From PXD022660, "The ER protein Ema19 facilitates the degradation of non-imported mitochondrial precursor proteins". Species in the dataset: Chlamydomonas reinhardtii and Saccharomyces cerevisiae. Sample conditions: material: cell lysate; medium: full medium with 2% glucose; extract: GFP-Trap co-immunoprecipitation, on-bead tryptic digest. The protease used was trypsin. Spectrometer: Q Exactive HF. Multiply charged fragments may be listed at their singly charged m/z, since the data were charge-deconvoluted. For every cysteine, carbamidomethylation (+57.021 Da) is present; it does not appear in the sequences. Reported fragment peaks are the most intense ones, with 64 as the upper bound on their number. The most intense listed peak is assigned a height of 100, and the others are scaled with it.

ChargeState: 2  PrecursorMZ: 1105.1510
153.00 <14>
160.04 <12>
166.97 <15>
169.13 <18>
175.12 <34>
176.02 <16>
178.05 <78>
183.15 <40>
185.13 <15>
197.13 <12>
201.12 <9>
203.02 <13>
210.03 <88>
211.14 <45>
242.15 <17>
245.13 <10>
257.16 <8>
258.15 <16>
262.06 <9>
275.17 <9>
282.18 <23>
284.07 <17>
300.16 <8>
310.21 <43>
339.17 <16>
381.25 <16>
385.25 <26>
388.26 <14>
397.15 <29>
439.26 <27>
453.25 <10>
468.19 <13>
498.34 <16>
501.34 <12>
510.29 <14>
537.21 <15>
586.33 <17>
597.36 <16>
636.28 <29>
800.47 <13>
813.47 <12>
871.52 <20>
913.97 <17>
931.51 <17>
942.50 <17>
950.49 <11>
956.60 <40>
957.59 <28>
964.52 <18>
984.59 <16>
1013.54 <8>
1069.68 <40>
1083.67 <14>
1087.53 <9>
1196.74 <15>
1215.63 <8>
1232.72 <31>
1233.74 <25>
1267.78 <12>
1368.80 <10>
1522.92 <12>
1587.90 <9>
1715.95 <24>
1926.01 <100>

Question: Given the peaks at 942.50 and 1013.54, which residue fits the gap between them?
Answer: Between the peaks lies a gap of 71.04, matching alanine (A), for which the residue mass is 71.04.

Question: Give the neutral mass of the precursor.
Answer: By the relation M = (m/z − 1.00728) × 2, M is 2208.287 Da.

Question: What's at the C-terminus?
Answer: Lysine, K.

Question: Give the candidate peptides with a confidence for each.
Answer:
* AIPIVEAM(+15.99)TALVLADALLIQK	high, 98%

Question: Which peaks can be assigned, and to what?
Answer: 185.13 = b2; 257.16 = y2-H2O; 258.15 = y2-NH3; 275.17 = y2; 282.18 = b3; 388.26 = y3; 501.34 = y4; 800.47 = y7; 871.52 = y8; 942.50 = b9; 984.59 = y9; 1013.54 = b10; 1083.67 = y10; 1196.74 = y11; 1267.78 = y12; 1522.92 = y15-CH4SO; 1715.95 = y16

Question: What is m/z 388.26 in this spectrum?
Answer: m/z 388.26 is y3: the last 3 residues (IQK), charge 1+.

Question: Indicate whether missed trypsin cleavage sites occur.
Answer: Zero missed sites.

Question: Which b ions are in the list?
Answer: b2, b3, b9 and b10.